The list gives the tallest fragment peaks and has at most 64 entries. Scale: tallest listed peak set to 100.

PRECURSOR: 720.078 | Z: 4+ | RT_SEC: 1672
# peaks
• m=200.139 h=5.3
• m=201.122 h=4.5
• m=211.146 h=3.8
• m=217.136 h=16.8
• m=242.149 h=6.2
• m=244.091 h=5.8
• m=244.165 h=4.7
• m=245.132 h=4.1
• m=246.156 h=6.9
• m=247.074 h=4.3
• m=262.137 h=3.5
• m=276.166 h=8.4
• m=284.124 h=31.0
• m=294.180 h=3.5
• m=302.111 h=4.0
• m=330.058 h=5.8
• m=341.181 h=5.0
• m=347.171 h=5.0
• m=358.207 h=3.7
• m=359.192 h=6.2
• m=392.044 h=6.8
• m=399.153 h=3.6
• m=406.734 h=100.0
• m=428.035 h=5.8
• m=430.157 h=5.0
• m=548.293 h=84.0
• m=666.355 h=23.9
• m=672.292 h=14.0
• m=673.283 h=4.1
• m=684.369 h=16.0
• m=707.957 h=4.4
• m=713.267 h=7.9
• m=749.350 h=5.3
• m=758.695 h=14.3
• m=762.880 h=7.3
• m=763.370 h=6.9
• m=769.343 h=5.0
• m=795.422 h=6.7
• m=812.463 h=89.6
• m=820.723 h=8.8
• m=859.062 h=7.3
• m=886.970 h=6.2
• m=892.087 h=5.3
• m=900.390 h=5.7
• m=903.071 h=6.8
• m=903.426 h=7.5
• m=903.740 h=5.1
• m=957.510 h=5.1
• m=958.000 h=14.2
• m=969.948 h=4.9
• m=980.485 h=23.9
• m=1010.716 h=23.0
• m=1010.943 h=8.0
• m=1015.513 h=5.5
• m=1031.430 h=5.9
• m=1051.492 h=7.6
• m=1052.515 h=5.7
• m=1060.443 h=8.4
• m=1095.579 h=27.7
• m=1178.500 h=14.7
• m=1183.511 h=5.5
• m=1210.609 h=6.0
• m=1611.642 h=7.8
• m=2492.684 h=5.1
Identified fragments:
262.137 y2 +DK
359.192 y3 +P
358.207 y6^2 +RLS
812.463 y7 +P
406.734 y7^2
1095.579 y10 +PAD
548.293 y10^2
1210.609 y11 +D
341.181 y3-H2O
201.122 internal-LS
242.149 internal-IGA
244.091 internal-GAD
247.074 internal-MD
284.124 internal-ADP
302.111 internal-DW
399.153 internal-DADP
666.355 internal-PRLSPD
Peptide: ATMDWFMGHYIGADADPADPRLSPDK
Assignment confidence: fairly confident
Modifications: none
Explained intensity: 52%
Bonds covered: 6 of 25
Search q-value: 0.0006

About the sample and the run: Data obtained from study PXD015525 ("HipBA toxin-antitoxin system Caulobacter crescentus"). Derived from Caulobacter vibrioides NA1000. Sample conditions: strain: NA1000; material: cells; genotype: wild type; time: exponential phase; medium: PYE; extract: SCX fraction, IMAC phosphopeptide enrichment. Protease: trypsin. The mass spectrometer used was Q Exactive, with HCD as the fragmentation method.